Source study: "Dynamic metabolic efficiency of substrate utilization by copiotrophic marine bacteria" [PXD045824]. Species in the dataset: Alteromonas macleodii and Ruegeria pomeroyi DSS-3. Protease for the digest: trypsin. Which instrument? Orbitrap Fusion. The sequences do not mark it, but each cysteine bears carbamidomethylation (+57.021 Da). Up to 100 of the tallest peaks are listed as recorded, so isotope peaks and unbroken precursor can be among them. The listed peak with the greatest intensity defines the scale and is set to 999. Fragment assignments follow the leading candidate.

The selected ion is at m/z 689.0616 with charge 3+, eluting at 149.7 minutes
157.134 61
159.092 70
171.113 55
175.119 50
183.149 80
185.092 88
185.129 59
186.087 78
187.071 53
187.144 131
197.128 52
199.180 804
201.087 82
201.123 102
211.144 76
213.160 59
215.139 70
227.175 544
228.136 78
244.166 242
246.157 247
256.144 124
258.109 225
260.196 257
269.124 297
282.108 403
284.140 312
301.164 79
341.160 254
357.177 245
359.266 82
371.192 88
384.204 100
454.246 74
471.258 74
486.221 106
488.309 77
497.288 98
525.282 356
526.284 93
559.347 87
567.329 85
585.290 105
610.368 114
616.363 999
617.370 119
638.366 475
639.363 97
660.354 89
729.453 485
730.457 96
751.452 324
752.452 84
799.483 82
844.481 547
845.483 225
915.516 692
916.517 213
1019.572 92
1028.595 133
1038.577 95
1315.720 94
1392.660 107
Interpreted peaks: 260.196 y2, 359.266 y3, 488.309 y4, 559.347 y5, 616.363 y6, 729.453 y7, 844.481 y8, 915.516 y9, 1028.595 y10, 227.175 b2, 638.366 b6, 751.452 b7, 1019.572 b10-H2O, 199.180 a2, 610.368 a6, 157.134 internal-LA-CO, 171.113 internal-IG, 185.129 internal-LA, 186.087 internal-GQ, 187.071 internal-AD, 187.144 internal-TL-CO, 197.128 internal-TL-H2O, 201.087 internal-AE, 213.160 internal-VL, 215.139 internal-TL, 256.144 internal-PW-CO, 258.109 internal-GAE, 284.140 internal-PW, 341.160 internal-GPW, 357.177 internal-ADLG, 371.192 internal-LGAE, 454.246 internal-GPWI, 159.092 immonium W, 617.370 y6 iso1, 730.457 y7 iso1, 752.452 b7 iso1, 845.483 y8 iso1, 916.517 y9 iso1
Best hit: ILAGPWIGQTLADLGAEVLK
Confidence: 99%
Molecular formula: C96H157N23O27 | Error: +0.5 ppm | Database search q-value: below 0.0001 | Protein match: CAIB/BAIF family protein (SPO0820, Q5LV82) | Protein positions: 16-35 | Taxon: Ruegeria pomeroyi | Observed mass: 2064.163 Da | Residues whose order the peaks leave open: A3-W6, G8-T10, L19-K20